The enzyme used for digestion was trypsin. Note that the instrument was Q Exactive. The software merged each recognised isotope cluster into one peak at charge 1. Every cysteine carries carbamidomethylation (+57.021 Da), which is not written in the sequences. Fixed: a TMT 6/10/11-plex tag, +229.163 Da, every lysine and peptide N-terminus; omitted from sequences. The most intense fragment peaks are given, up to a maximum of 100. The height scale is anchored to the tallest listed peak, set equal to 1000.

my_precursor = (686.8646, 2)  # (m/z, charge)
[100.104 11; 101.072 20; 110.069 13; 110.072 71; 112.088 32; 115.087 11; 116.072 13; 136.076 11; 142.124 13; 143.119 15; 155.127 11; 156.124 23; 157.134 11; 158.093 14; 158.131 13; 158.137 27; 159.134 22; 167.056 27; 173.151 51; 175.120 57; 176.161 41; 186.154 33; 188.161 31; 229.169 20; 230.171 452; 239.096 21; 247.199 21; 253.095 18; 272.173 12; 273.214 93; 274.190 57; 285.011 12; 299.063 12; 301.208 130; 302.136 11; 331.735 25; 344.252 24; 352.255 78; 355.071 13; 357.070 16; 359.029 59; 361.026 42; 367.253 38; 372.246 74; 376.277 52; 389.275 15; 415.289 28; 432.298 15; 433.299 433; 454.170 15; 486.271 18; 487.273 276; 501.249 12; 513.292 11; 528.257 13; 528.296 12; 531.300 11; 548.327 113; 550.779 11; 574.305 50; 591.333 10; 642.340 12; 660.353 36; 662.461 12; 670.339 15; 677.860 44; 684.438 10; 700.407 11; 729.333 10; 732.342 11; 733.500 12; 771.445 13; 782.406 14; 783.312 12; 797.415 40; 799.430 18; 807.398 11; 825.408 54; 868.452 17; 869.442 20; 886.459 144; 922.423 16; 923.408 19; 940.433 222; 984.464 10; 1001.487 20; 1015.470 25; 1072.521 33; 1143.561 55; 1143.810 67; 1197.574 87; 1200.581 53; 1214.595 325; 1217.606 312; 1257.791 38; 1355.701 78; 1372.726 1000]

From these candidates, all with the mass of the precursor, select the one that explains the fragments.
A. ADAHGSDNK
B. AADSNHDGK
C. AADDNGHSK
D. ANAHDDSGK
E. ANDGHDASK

Option: B; peptide: AADSNHDGK. Matched b and y ions per candidate: 5 for A, 14 for B, 9 for C, 5 for D and 3 for E.

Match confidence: 99%
Fragment matches:
m/z 1372.726: precursor+
m/z 230.171: tag ion
m/z 433.299: y2+
m/z 487.273: b3+
m/z 940.433: b7+
m/z 886.459: y6+
m/z 301.208: b1+
m/z 548.327: y3+
m/z 273.214: a1+
m/z 372.246: b2+
m/z 110.072: imm(H)
m/z 825.408: b6+
m/z 376.277: y1+
m/z 574.305: b4+
m/z 677.860: precursor-H2O++
m/z 797.415: a6+
m/z 1072.521: y8+
m/z 415.289: y2-H2O+
m/z 344.252: a2+
m/z 1001.487: y7+
m/z 869.442: y6-NH3+
m/z 923.408: b7-NH3+
m/z 799.430: y5+
m/z 868.452: y6-H2O+
m/z 922.423: b7-H2O+
m/z 454.170: int(DSNH)
m/z 670.339: b5-H2O+
m/z 782.406: y5-NH3+
m/z 528.257: y8-NH3++
m/z 501.249: y7++
m/z 807.398: b6-H2O+
m/z 531.300: y3-NH3+
m/z 984.464: y7-NH3+